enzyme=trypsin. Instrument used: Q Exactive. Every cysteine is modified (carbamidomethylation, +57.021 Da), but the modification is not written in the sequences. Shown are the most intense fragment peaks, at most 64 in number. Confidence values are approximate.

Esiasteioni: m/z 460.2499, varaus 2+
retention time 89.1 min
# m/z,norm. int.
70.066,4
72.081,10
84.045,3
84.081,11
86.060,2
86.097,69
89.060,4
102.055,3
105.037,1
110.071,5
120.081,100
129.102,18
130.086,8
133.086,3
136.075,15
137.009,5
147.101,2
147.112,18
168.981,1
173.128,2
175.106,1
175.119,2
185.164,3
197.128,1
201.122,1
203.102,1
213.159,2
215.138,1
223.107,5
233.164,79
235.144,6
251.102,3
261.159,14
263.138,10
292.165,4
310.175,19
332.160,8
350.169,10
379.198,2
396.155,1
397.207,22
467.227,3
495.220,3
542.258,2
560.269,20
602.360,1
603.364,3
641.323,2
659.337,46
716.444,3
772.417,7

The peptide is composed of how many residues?
Length: 7 residues.

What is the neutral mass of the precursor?
918.485 Da; that is (m/z − 1.00728) times 2.

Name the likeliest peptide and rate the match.
FIVYSYK (0.99)

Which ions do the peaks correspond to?
147.112 y1, 310.175 y2, 397.207 y3, 560.269 y4, 659.337 y5, 772.417 y6, 261.159 b2, 129.102 y1-H2O, 130.086 y1-NH3, 292.165 y2-H2O, 379.198 y3-H2O, 542.258 y4-H2O, 641.323 y5-H2O, 233.164 a2, 185.164 internal-IV-CO, 213.159 internal-IV, 223.107 internal-YS-CO, 235.144 internal-VY-CO, 251.102 internal-YS, 263.138 internal-VY, 332.160 internal-VYS-H2O, 350.169 internal-VYS, 72.081 imm. V, 84.081 imm. K-NH3, 86.097 imm. L/I, 120.081 imm. F, 136.075 imm. Y

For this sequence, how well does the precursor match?
A theoretical m/z of 460.2498 puts the error at +0.2 ppm.

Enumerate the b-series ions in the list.
b2.

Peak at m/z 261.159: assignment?
m/z: 261.159 | Ion: b2 | Description: the first 2 residues (FI), charge 1+